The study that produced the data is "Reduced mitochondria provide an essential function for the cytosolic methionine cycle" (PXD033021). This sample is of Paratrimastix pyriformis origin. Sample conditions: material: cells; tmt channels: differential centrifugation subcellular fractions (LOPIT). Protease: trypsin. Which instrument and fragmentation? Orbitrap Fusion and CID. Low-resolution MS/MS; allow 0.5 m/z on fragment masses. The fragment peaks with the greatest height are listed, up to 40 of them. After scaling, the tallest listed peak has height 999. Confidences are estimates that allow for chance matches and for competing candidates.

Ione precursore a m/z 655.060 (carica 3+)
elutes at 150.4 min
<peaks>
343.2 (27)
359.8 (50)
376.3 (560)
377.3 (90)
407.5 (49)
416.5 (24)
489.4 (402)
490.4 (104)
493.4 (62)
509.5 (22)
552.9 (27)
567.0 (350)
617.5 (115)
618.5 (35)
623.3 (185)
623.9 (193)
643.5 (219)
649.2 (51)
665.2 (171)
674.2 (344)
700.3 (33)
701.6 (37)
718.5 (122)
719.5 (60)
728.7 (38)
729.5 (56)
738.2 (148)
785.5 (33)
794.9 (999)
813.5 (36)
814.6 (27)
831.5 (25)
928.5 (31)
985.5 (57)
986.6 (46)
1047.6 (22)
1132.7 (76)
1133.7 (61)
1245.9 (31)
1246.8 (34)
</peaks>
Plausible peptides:
1. (tmt)-TLQQLDGFLTQLK(tmt) (very high)
PTMs: a TMT 6/10/11-plex tag on the N-terminus and a TMT 6/10/11-plex tag on K13; Molecular formula: C84[13C]8H153N19[15N]2O25; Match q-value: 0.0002; Organism: Paratrimastix pyriformis; Residues the ladder does not order: T1-Q4, L5-D6
Assigned peaks:
b12++ 794.9
y1 376.3
y2 489.4
b8++ 567.0
b10++ 674.2
b9++ or y9-H2O++ 623.3
b10-H2O++ 665.2
b11++ 738.2
y4 718.5
y3 617.5
y2 iso1 490.4
y1 iso1 377.3
b7++ 493.4
y4 iso1 719.5
b7 985.5
precursor-H2O+++ 649.2
y4++ 359.8
b7 iso1 986.6
y3 iso1 618.5
y9-NH3 1246.8
b4 700.3
b6 928.5
y5 831.5
y7-H2O++ 509.5